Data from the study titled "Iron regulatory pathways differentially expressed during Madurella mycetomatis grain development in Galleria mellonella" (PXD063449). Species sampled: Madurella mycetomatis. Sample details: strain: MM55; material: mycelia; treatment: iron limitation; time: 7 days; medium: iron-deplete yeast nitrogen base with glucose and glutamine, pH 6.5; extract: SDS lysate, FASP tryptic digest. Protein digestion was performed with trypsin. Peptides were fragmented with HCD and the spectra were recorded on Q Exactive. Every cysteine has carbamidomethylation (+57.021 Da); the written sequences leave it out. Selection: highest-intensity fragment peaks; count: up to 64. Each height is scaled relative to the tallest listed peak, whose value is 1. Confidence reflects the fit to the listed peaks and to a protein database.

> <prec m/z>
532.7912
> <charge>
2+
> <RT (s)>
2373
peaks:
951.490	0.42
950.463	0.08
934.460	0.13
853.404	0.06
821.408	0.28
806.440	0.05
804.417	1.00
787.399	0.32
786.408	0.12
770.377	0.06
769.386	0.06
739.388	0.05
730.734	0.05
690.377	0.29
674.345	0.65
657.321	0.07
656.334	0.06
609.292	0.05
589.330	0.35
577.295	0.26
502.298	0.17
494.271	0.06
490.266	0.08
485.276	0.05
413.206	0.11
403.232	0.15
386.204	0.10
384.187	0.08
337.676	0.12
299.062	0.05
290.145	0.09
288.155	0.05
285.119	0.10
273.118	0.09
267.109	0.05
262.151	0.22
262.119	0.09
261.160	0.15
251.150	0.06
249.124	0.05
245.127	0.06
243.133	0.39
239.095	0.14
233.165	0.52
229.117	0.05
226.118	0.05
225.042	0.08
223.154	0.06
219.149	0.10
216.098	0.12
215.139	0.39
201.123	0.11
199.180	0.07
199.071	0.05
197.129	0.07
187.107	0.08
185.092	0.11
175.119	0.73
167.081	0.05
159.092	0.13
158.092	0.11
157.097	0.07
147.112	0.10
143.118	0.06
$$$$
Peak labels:
- 804.417: y7
- 175.119: y1
- 233.165: a2
- 951.490: y8
- 589.330: y5
- 787.399: y7-17
- 690.377: y6
- 502.298: y4
- 403.232: y3
- 261.160: b2
- 934.460: y8-17
- 786.408: y7-18
- 216.098: NT internal
- 201.123: LD-28 internal
- 158.092: y1-17
- 386.204: y3-17
- 262.119: FN internal
- 273.118: y2-17
- 290.145: y2
- 187.107: SV internal
- 485.276: y4-17
- 229.117: LD internal
- 288.155: TSV internal
Possible sequences:
1. IFNTSVLDR: very strong, 99%
PTMs: none | Elemental formula: C47H77N13O15 | Monoisotopic mass: 1063.5662 Da | Precursor mass error: +1.5 ppm | Backbone bonds with an ion: 8 of 8 | Organism: Madurella mycetomatis | Termini: one end was not made by the enzyme